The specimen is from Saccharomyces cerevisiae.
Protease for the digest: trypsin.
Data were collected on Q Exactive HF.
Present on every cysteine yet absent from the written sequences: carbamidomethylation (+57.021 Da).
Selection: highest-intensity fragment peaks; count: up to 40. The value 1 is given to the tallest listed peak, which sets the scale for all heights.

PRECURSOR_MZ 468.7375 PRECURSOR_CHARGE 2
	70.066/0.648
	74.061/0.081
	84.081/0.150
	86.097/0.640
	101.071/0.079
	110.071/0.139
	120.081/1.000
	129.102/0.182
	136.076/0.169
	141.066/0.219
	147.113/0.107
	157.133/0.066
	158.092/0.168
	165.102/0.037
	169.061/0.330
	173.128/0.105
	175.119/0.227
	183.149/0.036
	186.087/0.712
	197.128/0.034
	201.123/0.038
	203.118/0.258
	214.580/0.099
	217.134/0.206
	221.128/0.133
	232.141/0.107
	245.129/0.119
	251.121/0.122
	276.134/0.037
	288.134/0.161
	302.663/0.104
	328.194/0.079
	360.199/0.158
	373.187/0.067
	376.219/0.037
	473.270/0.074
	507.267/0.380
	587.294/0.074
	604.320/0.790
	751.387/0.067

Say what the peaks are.
* 175.119 = y1 +R
* 232.141 = y2 +G
* 360.199 = y3 +Q
* 507.267 = y4 +F
* 604.320 = y5 +P
* 302.663 = y5 2+
* 751.387 = y6 +F
* 186.087 = b2 +AN
* 587.294 = y5-NH3
* 169.061 = b2-NH3
* 158.092 = a2
* 217.134 = int(FP-CO)
* 245.129 = int(FP)
* 276.134 = int(FQ)
* 373.187 = int(PFQ)
* 70.066 = Imm-P
* 101.071 = Imm-Q
* 120.081 = Imm-F

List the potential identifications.
ANFPFQGR
P(correct): 0.99